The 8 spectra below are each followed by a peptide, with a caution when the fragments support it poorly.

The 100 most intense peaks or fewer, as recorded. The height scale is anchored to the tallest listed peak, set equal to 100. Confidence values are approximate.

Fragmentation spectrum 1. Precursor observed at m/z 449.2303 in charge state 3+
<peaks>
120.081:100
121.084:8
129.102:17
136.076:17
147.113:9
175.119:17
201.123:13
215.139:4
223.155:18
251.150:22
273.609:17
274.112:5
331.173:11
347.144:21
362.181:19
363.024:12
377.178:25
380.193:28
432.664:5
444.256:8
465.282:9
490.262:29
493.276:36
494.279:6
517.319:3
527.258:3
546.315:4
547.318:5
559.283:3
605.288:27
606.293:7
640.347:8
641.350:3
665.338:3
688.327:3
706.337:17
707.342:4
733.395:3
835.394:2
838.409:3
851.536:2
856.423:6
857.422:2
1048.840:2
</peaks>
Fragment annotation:
120.081: F immonium
493.276: b(4)
490.262: y(4)
380.193: b(3)
605.288: y(5)
377.178: y(3)
251.150: b(2)
362.181: b(3)-18
223.155: a(2)
175.119: y(1)
706.337: y(6)
465.282: a(4)
121.084: F immonium 13C
640.347: b(5)
606.293: y(5) 13C
856.423: b(7)
494.279: b(4) 13C
707.342: y(6) 13C
641.350: b(5) 13C
688.327: y(6)-18
838.409: b(7)-18
835.394: y(7)-18
857.422: b(7) 13C
Suggested sequence: HIEIFTDLS[+27.9949]SR - 0.45 or HIEIFTDLSS[+27.9949]R - 0.45
The peaks do not settle the modification site.
Protein match: X-ray repair cross-complementing protein 5 (XRCC5, P13010)
Position in protein: 131-141
Species: Homo sapiens

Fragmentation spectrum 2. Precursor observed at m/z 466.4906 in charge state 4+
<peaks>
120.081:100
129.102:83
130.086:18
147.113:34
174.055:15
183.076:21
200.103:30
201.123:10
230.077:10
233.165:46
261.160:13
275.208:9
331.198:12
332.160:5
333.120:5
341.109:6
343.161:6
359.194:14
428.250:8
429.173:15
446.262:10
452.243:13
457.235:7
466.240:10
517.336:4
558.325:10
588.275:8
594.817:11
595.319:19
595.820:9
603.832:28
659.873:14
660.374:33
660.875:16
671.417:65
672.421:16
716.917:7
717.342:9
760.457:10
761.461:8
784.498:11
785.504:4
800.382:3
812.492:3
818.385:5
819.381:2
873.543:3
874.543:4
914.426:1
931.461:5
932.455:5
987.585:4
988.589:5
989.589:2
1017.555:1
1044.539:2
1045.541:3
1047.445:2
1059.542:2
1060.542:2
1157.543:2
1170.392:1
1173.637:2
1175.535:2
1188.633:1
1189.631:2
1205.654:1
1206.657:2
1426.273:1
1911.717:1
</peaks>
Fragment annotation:
120.081: F immonium
129.102: y(1)-18
147.113: y(1)
130.086: y(1)-17
359.194: int(EKT)
331.198: y(3)
717.342: b(6)
428.250: y(4)
588.275: b(10)(2+)
457.235: b(8)-18(2+)
818.385: b(7)
932.455: y(8)
931.461: b(8)
1045.541: y(9)
800.382: b(7)-18
819.381: b(7) 13C
1175.535: b(10)
1157.543: b(10)-18
914.426: b(8)-17
Suggested sequence: KDEKTDTLEDLFPT[-18.0106]TK - 0.15 or KDEKTDTLEDLFPTT[-18.0106]K - 0.15
The peaks do not settle the modification site.

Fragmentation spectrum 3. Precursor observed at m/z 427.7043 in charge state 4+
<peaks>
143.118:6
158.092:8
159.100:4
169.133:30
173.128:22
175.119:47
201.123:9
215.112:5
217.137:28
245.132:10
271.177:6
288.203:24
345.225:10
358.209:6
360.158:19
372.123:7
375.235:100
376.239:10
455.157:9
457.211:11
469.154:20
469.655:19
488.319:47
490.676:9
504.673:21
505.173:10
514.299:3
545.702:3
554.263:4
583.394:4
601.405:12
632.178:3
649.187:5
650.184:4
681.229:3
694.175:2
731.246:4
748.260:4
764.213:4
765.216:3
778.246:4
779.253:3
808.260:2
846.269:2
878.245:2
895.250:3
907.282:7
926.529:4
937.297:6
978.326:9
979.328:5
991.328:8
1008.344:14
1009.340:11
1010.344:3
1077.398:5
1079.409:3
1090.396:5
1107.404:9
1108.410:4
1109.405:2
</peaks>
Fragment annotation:
375.235: y(3)
175.119: y(1)
488.319: y(4)
217.137: a(2)
288.203: y(2)
173.128: int(LS-28)
360.158: b(3)
601.405: y(5)
457.211: b(4)
376.239: y(3) 13C
245.132: b(2)
201.123: int(LS)
1107.404: b(10)
158.092: y(1)-17
271.177: y(2)-17
358.209: y(3)-17
937.297: b(8)
1108.410: b(10) 13C
583.394: y(5)-18
554.263: b(5)
1079.409: a(10)
1109.405: b(10) 13C2
Suggested sequence: LMDPPSNEAVLLSIR, carrying an iron(III) ion in place of three protons (+52.911 Da) at an undetermined site - 0.90
Protein match: ATP-dependent DNA/RNA helicase DHX36 (DHX36, Q9H2U1)
Position in protein: 658-672
Species: Homo sapiens

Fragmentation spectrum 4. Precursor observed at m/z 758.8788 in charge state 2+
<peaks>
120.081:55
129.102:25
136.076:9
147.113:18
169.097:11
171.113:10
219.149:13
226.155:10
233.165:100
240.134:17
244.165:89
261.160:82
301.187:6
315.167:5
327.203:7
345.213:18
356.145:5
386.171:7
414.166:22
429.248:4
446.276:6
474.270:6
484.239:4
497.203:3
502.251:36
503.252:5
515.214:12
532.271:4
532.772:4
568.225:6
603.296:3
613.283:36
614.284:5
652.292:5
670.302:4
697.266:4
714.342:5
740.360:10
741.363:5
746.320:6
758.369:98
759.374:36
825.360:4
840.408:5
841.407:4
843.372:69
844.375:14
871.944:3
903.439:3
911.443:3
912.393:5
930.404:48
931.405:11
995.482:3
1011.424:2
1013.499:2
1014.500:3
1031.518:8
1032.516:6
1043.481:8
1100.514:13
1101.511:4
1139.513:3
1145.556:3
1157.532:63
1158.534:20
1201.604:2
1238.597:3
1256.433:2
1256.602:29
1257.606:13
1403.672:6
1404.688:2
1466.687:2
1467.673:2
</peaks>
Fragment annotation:
233.165: a(2)
261.160: b(2)
843.372: y(7)
1157.532: y(11)
120.081: F immonium
930.404: y(8)
502.251: y(4)
613.283: y(5)-18
1256.602: y(12)
129.102: y(1)-18
1158.534: y(11) 13C
147.113: y(1)
844.375: y(7) 13C
1100.514: y(10)
1257.606: y(12) 13C
931.405: y(8) 13C
171.113: int(GL)
1043.481: y(9)
327.203: int(VGGL)
446.276: a(5)
568.225: int(PDT[+27.9949]PE)
474.270: b(5)
1403.672: y(13)
746.320: y(6)
356.145: int(T[+27.9949]PE)
315.167: int(GGLS)
503.252: y(4) 13C
614.284: y(5)-18 13C
912.393: y(8)-18
697.266: int(PDT[+27.9949]PEE)
1101.511: y(10) 13C
825.360: y(7)-18
484.239: y(4)-18
1139.513: y(11)-18
1238.597: y(12)-18
Suggested sequence: IFVGGLSPDT[+27.9949]PEEK - 0.70

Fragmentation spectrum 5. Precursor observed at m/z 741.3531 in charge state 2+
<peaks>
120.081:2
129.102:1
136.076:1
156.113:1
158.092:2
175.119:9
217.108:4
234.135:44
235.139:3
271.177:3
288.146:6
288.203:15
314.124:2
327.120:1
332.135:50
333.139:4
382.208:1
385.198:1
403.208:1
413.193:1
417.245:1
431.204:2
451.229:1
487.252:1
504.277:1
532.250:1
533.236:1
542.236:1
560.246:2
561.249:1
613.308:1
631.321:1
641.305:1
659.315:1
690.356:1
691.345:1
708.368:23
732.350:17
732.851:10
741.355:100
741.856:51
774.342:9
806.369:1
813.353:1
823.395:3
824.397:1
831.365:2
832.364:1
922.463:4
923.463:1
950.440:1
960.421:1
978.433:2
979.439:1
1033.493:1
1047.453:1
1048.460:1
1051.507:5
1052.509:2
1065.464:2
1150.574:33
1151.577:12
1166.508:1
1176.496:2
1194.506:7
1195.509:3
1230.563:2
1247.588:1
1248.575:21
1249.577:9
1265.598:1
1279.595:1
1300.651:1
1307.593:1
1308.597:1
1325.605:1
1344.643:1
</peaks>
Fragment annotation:
741.355: precursor(2+)
741.856: precursor(2+) 13C
332.135: b(3)
1150.574: y(10)
708.368: y(6)
732.350: precursor-18(2+)
288.203: y(2)
1151.577: y(10) 13C
732.851: precursor-18(2+) 13C
774.342: b(7)
175.119: y(1)
1194.506: b(11)
1051.507: y(9)
333.139: b(3) 13C
217.108: b(2)-18
922.463: y(8)
271.177: y(2)-17
1195.509: b(11) 13C
823.395: y(7)
158.092: y(1)-17
978.433: b(9)
560.246: b(5)
1176.496: b(11)-18
831.365: b(8)
120.081: F immonium
431.204: b(4)
1230.563: y(11)-17
1065.464: b(10)
314.124: b(3)-18
1052.509: y(9) 13C
1047.453: b(10)-18
1307.593: b(12)
1166.508: a(11)
659.315: b(6)
542.236: b(5)-18
923.463: y(8) 13C
413.193: b(4)-18
1279.595: a(12)
641.305: b(6)-18
504.277: y(4)
487.252: y(4)-17
950.440: a(9)
824.397: y(7) 13C
960.421: b(9)-18
1033.493: y(9)-18
806.369: y(7)-17
1344.643: y(12)
690.356: y(6)-18
1247.588: y(11)
1308.597: b(12) 13C
631.321: a(6)
1048.460: b(10)-18 13C
532.250: a(5)
691.345: y(6)-17
417.245: y(3)
979.439: b(9) 13C
533.236: b(10)(2+)
832.364: b(8) 13C
561.249: b(5) 13C
813.353: b(8)-18
403.208: a(4)
Suggested sequence: HPD[-18.0106]VEVDGFSELR - 0.55

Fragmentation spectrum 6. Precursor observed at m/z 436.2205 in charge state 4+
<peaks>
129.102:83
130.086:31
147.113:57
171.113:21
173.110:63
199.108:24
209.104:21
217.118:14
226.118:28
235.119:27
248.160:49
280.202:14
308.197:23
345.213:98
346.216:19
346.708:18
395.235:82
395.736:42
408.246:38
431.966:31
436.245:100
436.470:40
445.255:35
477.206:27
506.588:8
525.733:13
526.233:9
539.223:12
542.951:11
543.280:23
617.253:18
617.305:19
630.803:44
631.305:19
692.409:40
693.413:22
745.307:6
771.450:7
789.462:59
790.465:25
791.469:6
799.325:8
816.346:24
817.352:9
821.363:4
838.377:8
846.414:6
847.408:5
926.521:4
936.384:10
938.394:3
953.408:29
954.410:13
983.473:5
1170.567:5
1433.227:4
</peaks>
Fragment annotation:
345.213: y(3)
129.102: y(1)-18
395.235: y(7)(2+)
173.110: y(3)(2+)
789.462: y(7)
147.113: y(1)
248.160: y(2)
630.803: b(12)(2+)
395.736: y(7)(2+) 13C
692.409: y(6)
445.255: int(HPPI)
130.086: y(1)-17
431.966: precursor-17(4+)
953.408: b(9)
235.119: int(HP)
477.206: b(9)(2+)
790.465: y(7) 13C
199.108: int(PT)
816.346: b(8)
308.197: int(PPI)
693.413: y(6) 13C
171.113: int(PT-28)
209.104: int(AH)
631.305: b(12)(2+) 13C
346.216: y(3) 13C
346.708: y(6)(2+)
617.253: b(6)
525.733: b(10)(2+)
954.410: b(9) 13C
542.951: y(15)(3+)
936.384: b(9)-17
817.352: b(8) 13C
526.233: b(10)(2+) 13C
799.325: b(8)-17
771.450: y(7)-18
791.469: y(7) 13C2
745.307: b(7)
926.521: y(8)
Suggested sequence: N[+0.9840]GNKSDQAHPPIHPTK - 0.85 or NGN[+0.9840]KSDQAHPPIHPTK - 0.10
The peaks do not settle the modification site.
Molecular formula: C74H116N24O25
Protein match: DNA topoisomerase 3-alpha (TOP3A, Q13472)
Position in protein: 406-421
Species: Homo sapiens

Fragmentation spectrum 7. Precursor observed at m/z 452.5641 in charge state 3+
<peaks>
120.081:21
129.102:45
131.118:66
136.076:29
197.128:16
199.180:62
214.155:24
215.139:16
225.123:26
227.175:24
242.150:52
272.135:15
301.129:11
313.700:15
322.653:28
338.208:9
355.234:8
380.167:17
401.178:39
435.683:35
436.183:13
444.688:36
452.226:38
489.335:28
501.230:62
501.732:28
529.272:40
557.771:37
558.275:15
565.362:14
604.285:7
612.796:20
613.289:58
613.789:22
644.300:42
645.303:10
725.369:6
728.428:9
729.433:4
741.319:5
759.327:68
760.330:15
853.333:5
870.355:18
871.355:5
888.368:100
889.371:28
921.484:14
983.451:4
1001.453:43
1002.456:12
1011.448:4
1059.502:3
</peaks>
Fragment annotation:
888.368: y(7)
759.327: y(6)
199.180: int(LL-28)
501.230: y(8)(2+)
613.289: y(10)-17(2+)
242.150: b(2)
1001.453: y(8)
644.300: y(5)
529.272: y(4)
401.178: y(3)
557.771: y(9)(2+)
444.688: y(7)(2+)
435.683: y(7)-18(2+)
322.653: y(5)(2+)
889.371: y(7) 13C
501.732: y(8)(2+) 13C
225.123: b(2)-17
227.175: int(LL)
214.155: a(2)
613.789: y(10)-17(2+) 13C
612.796: y(10)-18(2+)
870.355: y(7)-18
380.167: y(6)(2+)
558.275: y(9)(2+) 13C
760.330: y(6) 13C
272.135: y(2)
436.183: y(7)-18(2+) 13C
1002.456: y(8) 13C
645.303: y(5) 13C
338.208: b(3)-17
355.234: b(3)
871.355: y(7)-18 13C
741.319: y(6)-18
983.451: y(8)-18
Suggested sequence: LQLLEDDKEN[-17.0265]R - 0.75

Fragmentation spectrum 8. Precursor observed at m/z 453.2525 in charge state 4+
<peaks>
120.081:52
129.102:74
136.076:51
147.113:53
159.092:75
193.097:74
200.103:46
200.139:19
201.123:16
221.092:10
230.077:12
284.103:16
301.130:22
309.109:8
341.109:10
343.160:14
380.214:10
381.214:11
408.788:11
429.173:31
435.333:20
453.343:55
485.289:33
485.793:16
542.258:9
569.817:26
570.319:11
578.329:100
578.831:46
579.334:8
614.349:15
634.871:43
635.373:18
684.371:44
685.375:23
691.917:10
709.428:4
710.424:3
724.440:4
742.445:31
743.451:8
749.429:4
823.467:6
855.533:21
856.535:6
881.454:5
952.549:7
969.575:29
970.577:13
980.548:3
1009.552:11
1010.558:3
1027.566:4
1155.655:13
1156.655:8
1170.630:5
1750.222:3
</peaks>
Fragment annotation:
578.329: y(9)(2+)
159.092: W immonium
129.102: y(1)-18
147.113: y(1)
578.831: y(9)(2+) 13C
200.103: b(2)
634.871: y(10)(2+)
485.289: y(8)(2+)
742.445: y(6)
429.173: b(4)
969.575: y(8)
569.817: y(9)-17(2+)
301.130: int(WN)
855.533: y(7)
635.373: y(10)(2+) 13C
485.793: y(8)(2+) 13C
614.349: y(5)
343.160: int(NDL)
970.577: y(8) 13C
1155.655: y(9)
230.077: int(ND)
570.319: y(9)-17(2+) 13C
542.258: b(5)
743.451: y(6) 13C
1156.655: y(9) 13C
579.334: y(9)(2+) 13C2
952.549: y(8)-17
856.535: y(7) 13C
724.440: y(6)-18
Suggested sequence: AQNDLIWNIKD[-18.0106]ELKK - 0.50 or AQNDLIWNIKDE[-18.0106]LKK - 0.35
The peaks do not settle the modification site.
Protein match: Poly [ADP-ribose] polymerase 1 (PARP1, P09874)
Position in protein: 240-254
Species: Homo sapiens

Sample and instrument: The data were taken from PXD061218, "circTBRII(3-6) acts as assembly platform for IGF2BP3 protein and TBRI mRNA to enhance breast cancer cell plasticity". The sample analysed here came from Homo sapiens. Sample details: strain: MDA-MB-231; material: cell lysate; extract: RNA pull-down with biotinylated antisense probe, on-bead tryptic digest. Proteins were subjected to digestion with trypsin. Instrument used: Orbitrap Exploris 480. Fragmentation used: HCD.